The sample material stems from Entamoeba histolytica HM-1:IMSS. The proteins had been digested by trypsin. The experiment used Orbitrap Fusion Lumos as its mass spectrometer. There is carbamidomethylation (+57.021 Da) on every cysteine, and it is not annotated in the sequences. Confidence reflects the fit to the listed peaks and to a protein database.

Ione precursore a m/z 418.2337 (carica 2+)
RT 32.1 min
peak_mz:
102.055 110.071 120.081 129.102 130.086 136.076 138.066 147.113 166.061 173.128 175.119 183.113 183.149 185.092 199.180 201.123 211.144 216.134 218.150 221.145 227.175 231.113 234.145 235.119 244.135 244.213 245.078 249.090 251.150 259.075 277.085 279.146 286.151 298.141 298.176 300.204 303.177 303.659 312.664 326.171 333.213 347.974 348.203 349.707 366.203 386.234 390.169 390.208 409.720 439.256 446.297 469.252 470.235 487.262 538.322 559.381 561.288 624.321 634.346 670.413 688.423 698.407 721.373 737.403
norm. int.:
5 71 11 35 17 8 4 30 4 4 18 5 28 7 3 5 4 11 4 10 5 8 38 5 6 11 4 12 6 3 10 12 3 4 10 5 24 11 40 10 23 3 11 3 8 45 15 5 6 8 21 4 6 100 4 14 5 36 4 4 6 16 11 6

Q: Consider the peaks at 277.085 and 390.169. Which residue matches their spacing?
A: For a gap of 113.084, the match is leucine or isoleucine (L/I), with residue mass 113.084.

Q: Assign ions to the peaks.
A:
mz,ion
147.113,y1+
234.145,y2+
333.213,y3+
446.297,y4+
559.381,y5+
688.423,y6+
277.085,b2+
390.169,b3+
129.102,y1-H2O+
130.086,y1-NH3+
216.134,y2-H2O+
670.413,y6-H2O+
259.075,b2-H2O+
326.171,b3-CH4SO+
439.256,b4-CH4SO+
538.322,b5-CH4SO+
249.090,a2+
386.234,p-CH4SO++
409.720,p-NH3++
102.055,Imm-E

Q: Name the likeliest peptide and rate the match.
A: M[+15.9949]EIIVSK
Match confidence: 0.99